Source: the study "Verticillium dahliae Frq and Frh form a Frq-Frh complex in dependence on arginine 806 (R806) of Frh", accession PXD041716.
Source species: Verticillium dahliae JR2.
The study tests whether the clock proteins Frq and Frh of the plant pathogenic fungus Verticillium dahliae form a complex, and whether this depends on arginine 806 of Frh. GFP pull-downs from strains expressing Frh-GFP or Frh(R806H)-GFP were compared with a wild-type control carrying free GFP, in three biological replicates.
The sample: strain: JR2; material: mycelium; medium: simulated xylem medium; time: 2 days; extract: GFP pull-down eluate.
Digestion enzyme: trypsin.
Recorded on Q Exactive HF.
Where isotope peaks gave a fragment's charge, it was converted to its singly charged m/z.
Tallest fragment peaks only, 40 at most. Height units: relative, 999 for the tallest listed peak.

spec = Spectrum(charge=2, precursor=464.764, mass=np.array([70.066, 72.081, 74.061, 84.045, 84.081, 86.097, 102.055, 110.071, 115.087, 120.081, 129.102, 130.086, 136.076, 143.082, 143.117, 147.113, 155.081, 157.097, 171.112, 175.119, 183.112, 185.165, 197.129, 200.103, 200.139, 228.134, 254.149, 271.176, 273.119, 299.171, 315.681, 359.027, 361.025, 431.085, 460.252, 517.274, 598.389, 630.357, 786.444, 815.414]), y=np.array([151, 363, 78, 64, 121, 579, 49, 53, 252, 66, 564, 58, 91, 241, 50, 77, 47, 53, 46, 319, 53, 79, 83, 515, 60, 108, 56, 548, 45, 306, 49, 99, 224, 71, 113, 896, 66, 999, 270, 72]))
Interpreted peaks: y1 (175.119), y4 (460.252), y5 (517.274), y6 (630.357), y6++ (315.681), y8 (786.444), b2 (143.082), b3 (200.103), b4 (299.171), y2-NH3 (273.119), a2 (115.087), a4 (271.176), int GV-CO (129.102), int IG-CO (143.117), int GV (157.097), int IG (171.112), int AGV (228.134), imm V (72.081), imm L/I (86.097)
Possible sequences:
* AAGVIGGLDR, probability 99%
Elemental formula: C39H69N13O13; Theoretical neutral mass: 927.5138 Da; Explained intensity: 79%; Measured neutral mass: 927.513 Da